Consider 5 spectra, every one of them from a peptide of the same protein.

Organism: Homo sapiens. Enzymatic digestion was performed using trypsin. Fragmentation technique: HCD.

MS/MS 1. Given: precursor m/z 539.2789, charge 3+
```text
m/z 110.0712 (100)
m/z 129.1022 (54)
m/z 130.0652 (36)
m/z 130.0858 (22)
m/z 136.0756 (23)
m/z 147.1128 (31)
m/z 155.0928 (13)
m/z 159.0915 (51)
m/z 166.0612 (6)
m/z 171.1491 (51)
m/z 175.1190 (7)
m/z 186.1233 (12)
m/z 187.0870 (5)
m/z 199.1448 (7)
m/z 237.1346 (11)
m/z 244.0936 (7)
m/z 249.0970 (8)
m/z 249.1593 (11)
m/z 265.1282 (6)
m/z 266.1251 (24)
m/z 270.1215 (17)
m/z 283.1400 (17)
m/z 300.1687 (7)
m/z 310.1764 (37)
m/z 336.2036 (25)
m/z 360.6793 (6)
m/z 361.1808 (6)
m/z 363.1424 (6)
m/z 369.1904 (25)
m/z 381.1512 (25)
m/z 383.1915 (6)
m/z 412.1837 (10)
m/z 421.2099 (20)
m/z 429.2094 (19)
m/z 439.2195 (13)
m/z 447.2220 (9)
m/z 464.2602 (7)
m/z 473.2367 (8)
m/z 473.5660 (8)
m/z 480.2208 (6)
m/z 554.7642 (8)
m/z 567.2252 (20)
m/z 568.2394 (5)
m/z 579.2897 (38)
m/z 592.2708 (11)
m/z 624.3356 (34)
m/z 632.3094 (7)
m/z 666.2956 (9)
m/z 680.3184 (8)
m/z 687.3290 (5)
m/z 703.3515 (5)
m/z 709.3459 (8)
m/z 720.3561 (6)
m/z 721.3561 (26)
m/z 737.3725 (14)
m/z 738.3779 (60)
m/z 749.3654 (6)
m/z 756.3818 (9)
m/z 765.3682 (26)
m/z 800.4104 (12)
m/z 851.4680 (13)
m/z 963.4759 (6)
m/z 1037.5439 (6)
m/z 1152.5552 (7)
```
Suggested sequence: VVHQDWLNGKEYK
Chance of being right: 99%
Ions assigned:
mz,ion
110.07,imm. H
129.10,y1-H2O
130.09,y1-NH3
136.08,imm. Y
147.11,y1
159.09,imm. W
171.15,a2
186.12,int GK
199.14,b2
237.13,int VH
244.09,int QD
266.13,int HQ
300.17,int WL
310.18,y2
336.20,b3
361.18,y6-NH3^2
381.15,int HQD
383.19,b6^2
421.21,y3-H2O
429.21,int NGKE
439.22,y3
464.26,b4
473.24,y11^3
480.22,int VHQD
579.29,b5
624.34,y5
632.31,y10-NH3^2
709.35,y11^2
721.36,y6-NH3
737.37,a6
738.38,y6
765.37,b6
851.47,y7
1037.54,y8

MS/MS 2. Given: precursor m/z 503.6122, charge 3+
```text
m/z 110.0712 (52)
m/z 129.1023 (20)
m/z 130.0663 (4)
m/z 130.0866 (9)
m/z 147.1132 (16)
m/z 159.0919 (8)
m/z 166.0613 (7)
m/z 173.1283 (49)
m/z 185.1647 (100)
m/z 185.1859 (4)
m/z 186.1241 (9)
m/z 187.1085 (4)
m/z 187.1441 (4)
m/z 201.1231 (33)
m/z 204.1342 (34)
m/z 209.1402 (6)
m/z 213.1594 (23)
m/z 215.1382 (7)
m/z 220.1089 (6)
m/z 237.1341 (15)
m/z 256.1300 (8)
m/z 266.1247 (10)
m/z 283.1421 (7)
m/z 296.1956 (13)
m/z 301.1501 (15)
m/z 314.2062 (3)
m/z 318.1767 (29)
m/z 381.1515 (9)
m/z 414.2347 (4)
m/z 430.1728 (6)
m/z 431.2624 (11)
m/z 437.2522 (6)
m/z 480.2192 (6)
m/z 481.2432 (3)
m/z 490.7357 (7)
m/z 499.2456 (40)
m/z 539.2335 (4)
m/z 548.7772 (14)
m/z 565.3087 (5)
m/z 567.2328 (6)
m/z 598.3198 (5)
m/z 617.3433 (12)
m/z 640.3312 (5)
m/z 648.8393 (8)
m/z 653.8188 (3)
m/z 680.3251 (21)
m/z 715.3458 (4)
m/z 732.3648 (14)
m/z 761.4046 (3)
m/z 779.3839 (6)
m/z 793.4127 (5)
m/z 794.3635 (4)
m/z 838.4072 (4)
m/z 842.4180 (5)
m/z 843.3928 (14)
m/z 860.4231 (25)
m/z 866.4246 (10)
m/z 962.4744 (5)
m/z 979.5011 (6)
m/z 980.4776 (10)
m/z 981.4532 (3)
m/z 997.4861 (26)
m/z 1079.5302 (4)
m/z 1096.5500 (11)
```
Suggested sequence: VLTVVHQDWLNGK
Chance of being right: 99%
Ions assigned:
mz,ion
110.07,imm. H
129.10,y1-H2O
130.09,y1-NH3
147.11,y1
159.09,imm. W
173.13,int TV-CO
185.16,a2
186.12,y2-H2O
187.11,y2-NH3
187.14,int LT-CO
201.12,int TV
204.13,y2
209.14,int VH-CO
213.16,b2
215.14,int LT
237.13,int VH
266.12,int HQ
296.20,b3-H2O
301.15,y3-NH3
314.21,b3
318.18,y3
381.15,int HQD
414.23,y4-NH3
430.17,int QDW
431.26,y4
437.25,int TVVH
480.22,int VHQD
490.74,y8-NH3^2
499.25,y8^2
548.78,y9^2
567.23,int HQDW
598.32,y10^2
617.34,y5
640.33,y11-NH3^2
648.84,y11^2
715.35,y6-NH3
732.36,y6
842.42,y7-H2O
843.39,y7-NH3
860.42,y7
997.49,y8
1079.53,y9-NH3
1096.55,y9

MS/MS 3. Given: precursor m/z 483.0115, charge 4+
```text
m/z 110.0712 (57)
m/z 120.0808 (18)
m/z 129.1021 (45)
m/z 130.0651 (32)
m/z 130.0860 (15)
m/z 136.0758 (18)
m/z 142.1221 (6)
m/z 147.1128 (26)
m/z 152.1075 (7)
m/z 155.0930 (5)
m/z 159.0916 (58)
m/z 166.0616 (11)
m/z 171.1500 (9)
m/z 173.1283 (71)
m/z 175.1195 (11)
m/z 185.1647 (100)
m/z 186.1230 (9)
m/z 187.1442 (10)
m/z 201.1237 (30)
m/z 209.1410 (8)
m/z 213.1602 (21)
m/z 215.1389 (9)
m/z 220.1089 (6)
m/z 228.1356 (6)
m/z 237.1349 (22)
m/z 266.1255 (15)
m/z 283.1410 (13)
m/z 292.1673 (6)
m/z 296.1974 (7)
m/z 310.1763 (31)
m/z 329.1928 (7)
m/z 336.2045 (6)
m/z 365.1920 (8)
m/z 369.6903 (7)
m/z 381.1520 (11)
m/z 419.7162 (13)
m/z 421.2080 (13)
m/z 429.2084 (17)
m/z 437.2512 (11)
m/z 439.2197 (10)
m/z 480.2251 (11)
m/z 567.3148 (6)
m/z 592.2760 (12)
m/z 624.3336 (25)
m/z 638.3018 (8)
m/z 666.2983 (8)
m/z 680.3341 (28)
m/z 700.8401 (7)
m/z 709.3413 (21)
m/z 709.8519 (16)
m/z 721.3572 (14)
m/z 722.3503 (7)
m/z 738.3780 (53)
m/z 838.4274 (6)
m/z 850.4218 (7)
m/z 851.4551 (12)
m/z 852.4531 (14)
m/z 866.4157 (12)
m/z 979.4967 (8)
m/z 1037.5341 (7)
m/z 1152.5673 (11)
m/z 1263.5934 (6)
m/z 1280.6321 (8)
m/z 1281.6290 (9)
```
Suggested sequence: VLTVVHQDWLNGKEYK
Chance of being right: 99%
Ions assigned:
mz,ion
110.07,imm. H
129.10,y1-H2O
130.09,y1-NH3
136.08,imm. Y
147.11,y1
159.09,imm. W
173.13,int TV-CO
185.16,a2
186.12,int GK
187.14,int LT-CO
201.12,int TV
209.14,int VH-CO
213.16,b2
215.14,int LT
220.11,y3^2
228.14,int LN
237.13,int VH
266.13,int HQ
292.17,y2-H2O
296.20,b3-H2O
310.18,y2
336.20,int VVH
365.19,int VHQ
369.69,y6^2
381.15,int HQD
421.21,y3-H2O
429.21,int NGKE
437.25,int TVVH
439.22,y3
567.31,y4
624.33,y5
700.84,y11-NH3^2
709.34,y11^2
721.36,y6-NH3
738.38,y6
850.42,y14-NH3^2
851.46,y7
1037.53,y8
1152.57,y9
1263.59,y10-NH3
1280.63,y10
1281.63,y10+i

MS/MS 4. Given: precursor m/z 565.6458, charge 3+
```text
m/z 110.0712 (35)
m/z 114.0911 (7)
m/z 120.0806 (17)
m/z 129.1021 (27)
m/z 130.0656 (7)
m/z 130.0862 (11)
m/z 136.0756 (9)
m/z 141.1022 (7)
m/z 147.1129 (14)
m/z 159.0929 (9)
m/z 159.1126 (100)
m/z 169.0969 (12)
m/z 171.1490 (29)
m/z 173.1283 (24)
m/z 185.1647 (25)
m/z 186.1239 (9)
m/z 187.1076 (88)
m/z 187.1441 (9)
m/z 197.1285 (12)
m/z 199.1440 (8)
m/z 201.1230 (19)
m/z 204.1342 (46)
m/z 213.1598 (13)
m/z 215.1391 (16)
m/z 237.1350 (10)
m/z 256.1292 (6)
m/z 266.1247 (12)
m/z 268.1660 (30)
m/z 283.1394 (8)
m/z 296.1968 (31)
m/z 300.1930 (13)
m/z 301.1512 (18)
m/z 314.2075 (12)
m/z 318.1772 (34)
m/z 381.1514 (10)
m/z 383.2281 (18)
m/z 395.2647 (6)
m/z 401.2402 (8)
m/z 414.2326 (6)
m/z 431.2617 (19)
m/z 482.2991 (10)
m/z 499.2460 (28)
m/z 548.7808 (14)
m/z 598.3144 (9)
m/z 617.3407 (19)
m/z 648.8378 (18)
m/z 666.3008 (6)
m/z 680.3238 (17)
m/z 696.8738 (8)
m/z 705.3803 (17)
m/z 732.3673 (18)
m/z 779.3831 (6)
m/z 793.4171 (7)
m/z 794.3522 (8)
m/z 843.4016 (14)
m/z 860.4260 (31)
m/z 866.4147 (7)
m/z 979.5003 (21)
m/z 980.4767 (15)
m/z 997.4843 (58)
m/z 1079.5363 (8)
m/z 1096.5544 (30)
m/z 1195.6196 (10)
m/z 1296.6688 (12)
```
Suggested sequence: VSVLTVVHQDWLNGK
Chance of being right: 99%
Ions assigned:
mz,ion
110.07,imm. H
129.10,y1-H2O
130.09,y1-NH3
147.11,y1
159.09,imm. W
159.11,a2
169.10,b2-H2O
171.15,int VV-CO
173.13,int TV-CO
185.16,int VL-CO
186.12,y2-H2O
187.11,b2
187.14,int LT-CO
197.13,int LT-H2O
199.14,int VV
201.12,int TV
204.13,y2
213.16,int VL
215.14,int LT
237.14,int VH
266.12,int HQ
268.17,b3-H2O
296.20,int VLT-H2O
300.19,int SVL
301.15,y3-NH3
314.21,int VLT
318.18,y3
381.15,int HQD
401.24,int SVLT
414.23,y4-NH3
431.26,y4
482.30,b5-H2O
499.25,y8^2
548.78,y9^2
598.31,y10^2
617.34,y5
648.84,y11^2
696.87,y12-NH3^2
705.38,y12^2
732.37,y6
843.40,y7-NH3
860.43,y7
997.48,y8
1079.54,y9-NH3
1096.55,y9
1195.62,y10
1296.67,y11

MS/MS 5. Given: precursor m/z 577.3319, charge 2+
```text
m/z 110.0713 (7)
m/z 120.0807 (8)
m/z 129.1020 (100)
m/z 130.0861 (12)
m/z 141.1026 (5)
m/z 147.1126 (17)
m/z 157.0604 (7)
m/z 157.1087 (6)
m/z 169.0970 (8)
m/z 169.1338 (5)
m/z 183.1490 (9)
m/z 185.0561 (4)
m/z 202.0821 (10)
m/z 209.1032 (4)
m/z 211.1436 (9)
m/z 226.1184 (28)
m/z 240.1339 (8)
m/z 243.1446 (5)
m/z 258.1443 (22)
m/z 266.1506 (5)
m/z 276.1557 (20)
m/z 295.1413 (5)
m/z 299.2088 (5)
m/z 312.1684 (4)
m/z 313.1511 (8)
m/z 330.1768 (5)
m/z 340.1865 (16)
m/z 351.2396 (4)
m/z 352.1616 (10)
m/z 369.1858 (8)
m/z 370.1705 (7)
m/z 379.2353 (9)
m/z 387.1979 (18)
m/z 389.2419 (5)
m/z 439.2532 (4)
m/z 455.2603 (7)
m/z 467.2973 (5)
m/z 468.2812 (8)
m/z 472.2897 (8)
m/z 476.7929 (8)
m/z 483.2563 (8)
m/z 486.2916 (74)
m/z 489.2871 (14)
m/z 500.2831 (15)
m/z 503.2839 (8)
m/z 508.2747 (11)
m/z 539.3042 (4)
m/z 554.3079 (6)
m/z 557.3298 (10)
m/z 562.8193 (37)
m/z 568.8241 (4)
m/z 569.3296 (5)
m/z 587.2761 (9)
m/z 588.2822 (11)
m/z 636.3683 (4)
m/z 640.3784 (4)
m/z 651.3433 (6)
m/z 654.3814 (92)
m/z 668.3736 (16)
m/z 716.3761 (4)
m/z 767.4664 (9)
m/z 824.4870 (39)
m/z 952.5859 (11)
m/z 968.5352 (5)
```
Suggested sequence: SNKGLPAPIEK
Chance of being right: 99%
Ions assigned:
mz,ion
129.10,y1-H2O
130.09,y1-NH3
141.10,int PA-CO
147.11,y1
169.10,int PA
183.15,int LP-CO
185.06,b2-NH3
202.08,b2
211.14,int LP
243.14,int NK
258.14,y2-H2O
266.15,int PAP
276.16,y2
299.21,int KGL
312.17,b3-H2O
313.15,b3-NH3
330.18,b3
340.19,int PIE
369.19,b4-H2O
370.17,b4-NH3
379.24,int LPAP
387.20,b4
389.24,y3
468.28,y4-H2O
472.29,a5
476.79,y9^2
483.26,b5-NH3
486.29,y4
500.28,b5
508.27,int PAPIE
557.33,y5
568.82,parent-NH3^2
636.37,y6-H2O
640.38,a7
651.34,b7-NH3
654.38,y6
668.37,b7
767.47,y7
824.49,y8
952.59,y9

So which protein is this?
Immunoglobulin heavy constant gamma 2 (IGHG2, P01859).

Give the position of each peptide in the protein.
VSVLTVVHQDWLNGK (182-196), VLTVVHQDWLNGK (184-196), VLTVVHQDWLNGKEYK (184-199), VVHQDWLNGKEYK (187-199), SNKGLPAPIEK (203-213).

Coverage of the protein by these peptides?
They cover 29 of 395 residues (7%).